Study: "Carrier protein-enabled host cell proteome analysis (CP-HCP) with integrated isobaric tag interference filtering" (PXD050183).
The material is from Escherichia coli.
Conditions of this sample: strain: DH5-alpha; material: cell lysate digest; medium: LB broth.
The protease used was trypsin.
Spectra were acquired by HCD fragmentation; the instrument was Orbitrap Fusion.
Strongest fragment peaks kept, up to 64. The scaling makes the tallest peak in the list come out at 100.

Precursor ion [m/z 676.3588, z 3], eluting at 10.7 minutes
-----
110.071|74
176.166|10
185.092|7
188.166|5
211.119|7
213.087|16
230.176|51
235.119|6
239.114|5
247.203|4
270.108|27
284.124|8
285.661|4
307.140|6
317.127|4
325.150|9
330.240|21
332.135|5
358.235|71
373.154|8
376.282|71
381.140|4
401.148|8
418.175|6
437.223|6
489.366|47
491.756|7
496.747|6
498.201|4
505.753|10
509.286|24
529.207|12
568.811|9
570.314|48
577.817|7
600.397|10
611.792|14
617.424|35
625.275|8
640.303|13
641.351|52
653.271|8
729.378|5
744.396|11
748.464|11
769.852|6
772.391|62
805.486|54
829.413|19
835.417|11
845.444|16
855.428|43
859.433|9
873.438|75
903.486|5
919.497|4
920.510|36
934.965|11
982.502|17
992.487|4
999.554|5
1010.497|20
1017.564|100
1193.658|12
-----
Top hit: (+229.16)-QPDAMTHPDGMQIK(+229.16) (confident)
Monoisotopic mass: 2026.0382 Da | Precursor error: +8.1 ppm | Matched intensity: 85% | Backbone bonds with an ion: 12 of 13 | Neutral mass: 2026.055 Da | Order not fixed by the main ion series: P2-D3
Peak identities:
-----
110.071|74 imm(H)
176.166|10 none
185.092|7 int(PD-CO)
188.166|5 none
211.119|7 int(TH-CO)
213.087|16 int(PD)
230.176|51 none
235.119|6 int(HP)
239.114|5 int(TH)
247.203|4 none
270.108|27 int(PDG)
284.124|8 int(PDA)
285.661|4 none
307.140|6 none
317.127|4 int(GMQ)
325.150|9 none
330.240|21 a1+
332.135|5 none
358.235|71 b1+
373.154|8 none
376.282|71 y1+
381.140|4 none
401.148|8 int(PDGM)
418.175|6 none
437.223|6 none
489.366|47 y2+
491.756|7 none
496.747|6 b7-H2O++
498.201|4 none
505.753|10 b7++
509.286|24 y7++
529.207|12 int(PDGMQ)
568.811|9 y8-H2O++
570.314|48 b3+
577.817|7 y8++
600.397|10 y3-NH3+
611.792|14 b9++
617.424|35 y3+
625.275|8 none
640.303|13 b10++
641.351|52 b4+
653.271|8 int(PDAMTH)
729.378|5 y11++
744.396|11 a5+
748.464|11 y4+
769.852|6 b12++
772.391|62 b5+
805.486|54 y5+
829.413|19 none
835.417|11 y13++
845.444|16 a6+
855.428|43 b6-H2O+
859.433|9 none
873.438|75 b6+
903.486|5 y6-NH3+
919.497|4 none
920.510|36 y6+
934.965|11 none
982.502|17 a7+
992.487|4 b7-H2O+
999.554|5 y7-H2O+
1010.497|20 b7+
1017.564|100 y7+
1193.658|12 none
-----